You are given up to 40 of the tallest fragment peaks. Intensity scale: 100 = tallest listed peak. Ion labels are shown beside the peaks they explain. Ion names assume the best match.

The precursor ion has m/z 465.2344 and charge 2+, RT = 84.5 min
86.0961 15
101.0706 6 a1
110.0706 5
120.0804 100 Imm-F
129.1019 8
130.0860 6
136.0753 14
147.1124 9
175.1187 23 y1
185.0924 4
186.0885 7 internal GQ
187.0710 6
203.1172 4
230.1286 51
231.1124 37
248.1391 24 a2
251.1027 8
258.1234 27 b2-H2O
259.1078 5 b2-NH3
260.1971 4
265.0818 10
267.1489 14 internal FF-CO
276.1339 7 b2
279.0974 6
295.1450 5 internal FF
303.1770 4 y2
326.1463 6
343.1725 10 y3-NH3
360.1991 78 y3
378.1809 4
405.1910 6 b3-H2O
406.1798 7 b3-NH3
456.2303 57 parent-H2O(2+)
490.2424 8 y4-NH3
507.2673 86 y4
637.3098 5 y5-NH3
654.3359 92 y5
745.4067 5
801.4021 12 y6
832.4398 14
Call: QFFFGQR, probability 0.99
Molecular formula: C45H60N12O10
Calculated mass: 928.4555 Da
Bonds covered: 6 of 6
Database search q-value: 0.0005
Observed mass: 928.454 Da

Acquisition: Recorded for this sample: organism: Saccharomyces cerevisiae. The proteins had been digested by trypsin. Fragmented by HCD.